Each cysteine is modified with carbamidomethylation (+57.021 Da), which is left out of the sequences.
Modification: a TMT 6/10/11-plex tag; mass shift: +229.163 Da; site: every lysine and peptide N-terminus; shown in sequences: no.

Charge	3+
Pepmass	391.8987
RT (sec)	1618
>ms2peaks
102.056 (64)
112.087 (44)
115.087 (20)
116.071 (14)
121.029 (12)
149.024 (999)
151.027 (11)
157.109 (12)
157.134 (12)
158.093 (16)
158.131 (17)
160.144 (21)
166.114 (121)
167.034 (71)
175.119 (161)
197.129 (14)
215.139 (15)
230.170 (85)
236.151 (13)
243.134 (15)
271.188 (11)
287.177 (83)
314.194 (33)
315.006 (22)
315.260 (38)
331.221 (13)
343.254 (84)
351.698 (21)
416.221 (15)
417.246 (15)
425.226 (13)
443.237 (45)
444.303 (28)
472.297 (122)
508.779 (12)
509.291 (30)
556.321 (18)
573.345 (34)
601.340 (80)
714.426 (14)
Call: LEELERR
Estimated probability: 0.50
Close rivals: IEELERR [0.50]
Observed mass: 1172.674 Da
Annotation for the first candidate:
175.119,y1
331.221,y2
166.114,y2 2+
573.345,y4
287.177,y4 2+
351.698,y5 2+
416.221,y6 2+
343.254,b1
472.297,b2
601.340,b3
714.426,b4
157.109,y1-H2O
158.093,y1-NH3
314.194,y2-NH3
443.237,y3-NH3
556.321,y4-NH3
315.260,a1
444.303,a2
102.056,imm(E)
112.087,imm(R-NH3)
230.170,tag ion

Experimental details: Derived from Mus musculus. The digest was prepared with trypsin. Data were collected with HCD fragmentation on Q Exactive.